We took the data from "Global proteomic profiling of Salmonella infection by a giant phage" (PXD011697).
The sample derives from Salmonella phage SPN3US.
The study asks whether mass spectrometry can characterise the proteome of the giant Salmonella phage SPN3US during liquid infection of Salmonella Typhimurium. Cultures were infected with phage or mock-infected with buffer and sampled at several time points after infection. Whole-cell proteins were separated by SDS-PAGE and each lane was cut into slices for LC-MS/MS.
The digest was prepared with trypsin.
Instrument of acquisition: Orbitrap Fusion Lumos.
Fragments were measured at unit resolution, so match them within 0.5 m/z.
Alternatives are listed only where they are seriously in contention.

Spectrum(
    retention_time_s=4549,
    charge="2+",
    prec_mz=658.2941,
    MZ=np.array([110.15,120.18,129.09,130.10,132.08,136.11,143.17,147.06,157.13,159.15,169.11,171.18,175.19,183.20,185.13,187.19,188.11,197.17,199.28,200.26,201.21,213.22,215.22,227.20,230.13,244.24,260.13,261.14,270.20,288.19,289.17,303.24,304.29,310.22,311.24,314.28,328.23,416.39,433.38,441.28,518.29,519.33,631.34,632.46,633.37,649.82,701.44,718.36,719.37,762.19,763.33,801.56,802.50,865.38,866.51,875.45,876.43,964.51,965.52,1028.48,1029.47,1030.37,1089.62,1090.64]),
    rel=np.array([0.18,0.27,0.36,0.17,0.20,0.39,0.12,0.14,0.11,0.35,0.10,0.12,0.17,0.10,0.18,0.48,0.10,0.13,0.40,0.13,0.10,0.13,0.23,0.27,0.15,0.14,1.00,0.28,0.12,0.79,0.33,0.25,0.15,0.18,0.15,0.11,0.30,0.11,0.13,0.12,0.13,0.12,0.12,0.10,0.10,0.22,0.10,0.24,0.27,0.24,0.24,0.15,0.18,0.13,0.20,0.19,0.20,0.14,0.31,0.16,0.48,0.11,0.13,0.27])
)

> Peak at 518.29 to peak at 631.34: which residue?
With a residue mass of 113.08, leucine or isoleucine (L/I) matches the gap of 113.05.

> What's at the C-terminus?
Residue: phenylalanine (F).

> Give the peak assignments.
303.24 [y2+], 518.29 [y4+], 631.34 [y5+], 718.36 [y6+], 865.38 [y7+], 1028.48 [y8+], 288.19 [b2+], 270.20 [b2-H2O+], 260.13 [a2+], 433.38 [y7++ or b3-H2O+], 110.15 [imm. H], 120.18 [imm. F], 136.11 [imm. Y], 159.15 [imm. W]

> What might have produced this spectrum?
TWYM[+15.9949]SINTHF
Match confidence: almost certain, 99%

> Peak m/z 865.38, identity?
Ion: y7+. m/z: 865.38. Corresponds to the last 7 residues (MSINTHF), charge 1+.

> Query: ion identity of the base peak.
What appears at m/z 260.13 is a2+, namely the first 2 residues (TW), charge 1+, minus CO.